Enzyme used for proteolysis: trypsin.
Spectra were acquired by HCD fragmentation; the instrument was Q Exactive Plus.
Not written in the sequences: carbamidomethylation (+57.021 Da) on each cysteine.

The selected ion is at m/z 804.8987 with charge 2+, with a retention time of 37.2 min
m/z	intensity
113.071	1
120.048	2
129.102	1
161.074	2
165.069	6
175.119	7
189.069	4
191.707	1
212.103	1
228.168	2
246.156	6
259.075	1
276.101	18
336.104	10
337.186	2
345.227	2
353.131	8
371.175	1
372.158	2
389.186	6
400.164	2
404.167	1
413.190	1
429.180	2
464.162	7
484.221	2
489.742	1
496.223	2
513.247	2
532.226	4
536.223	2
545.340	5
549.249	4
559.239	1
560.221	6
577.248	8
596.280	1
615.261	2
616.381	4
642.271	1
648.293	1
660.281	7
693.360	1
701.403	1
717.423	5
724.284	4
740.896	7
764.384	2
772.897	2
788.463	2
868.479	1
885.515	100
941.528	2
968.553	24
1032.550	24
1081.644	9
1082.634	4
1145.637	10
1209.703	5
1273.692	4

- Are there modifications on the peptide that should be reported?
  Yes. What should be reported: oxidation on M3 and oxidation on M6.

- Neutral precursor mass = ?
  That works out to 1607.783 Da: (m/z − 1.00728) × 2.

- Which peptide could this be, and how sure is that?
  1. GMM(+15.99)QLM(+15.99)PATASLVAR (95%)

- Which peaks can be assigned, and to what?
  885.515: y9
968.553: y10-CH4SO
1032.550: y10
276.101: internal M(+15.99)Q
1145.637: y11
336.104: b3
577.248: b5
660.281: b6-CH4SO
464.162: b4
175.119: y1
560.221: b5-NH3
246.156: y2
389.186: internal M(+15.99)QL
717.423: y7
545.340: y5
1209.703: y12-CH4SO
724.284: b6
616.381: y6
549.249: a5
1273.692: y12
189.069: b2
513.247: b5-CH4SO
161.074: a2
772.897: precursor-CH4SO++
788.463: y8
400.164: b4-CH4SO
536.223: internal M(+15.99)QLM(+15.99)
345.227: y3
559.239: b5-H2O

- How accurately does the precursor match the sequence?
  The calculated value is m/z 804.8990, and the resulting error is -0.3 ppm.

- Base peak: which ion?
  That peak, m/z 885.515, is y9: the last 9 residues (PATASLVAR), charge 1+.